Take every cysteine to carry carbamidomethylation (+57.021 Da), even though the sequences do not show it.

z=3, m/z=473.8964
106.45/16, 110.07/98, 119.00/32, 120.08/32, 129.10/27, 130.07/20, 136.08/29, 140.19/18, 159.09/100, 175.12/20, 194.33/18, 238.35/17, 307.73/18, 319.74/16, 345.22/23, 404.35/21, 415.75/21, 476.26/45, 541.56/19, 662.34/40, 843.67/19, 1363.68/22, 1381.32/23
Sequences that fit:
#1 RDYWHWMGLR [0.90]
Mods: none; Formula: C66H90N20O14S; Calculated mass: 1418.6666 Da; Share of listed intensity explained: 51%; Neutral mass: 1418.667 Da; Order not fixed by the main ion series: R1-H5, G8-L9
Annotation: 175.12 y1, 345.22 y3, 476.26 y4, 662.34 y5, 110.07 Imm-H, 136.08 Imm-Y, 159.09 Imm-W

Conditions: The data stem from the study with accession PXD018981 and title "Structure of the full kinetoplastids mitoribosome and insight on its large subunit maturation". Species in the dataset: Leishmania tarentolae and Trypanosoma cruzi cruzi. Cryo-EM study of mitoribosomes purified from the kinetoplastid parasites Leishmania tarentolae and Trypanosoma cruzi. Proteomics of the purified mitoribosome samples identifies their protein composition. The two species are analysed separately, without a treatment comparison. Proteins were digested with trypsin. Instrument and fragmentation method: Q Exactive, HCD.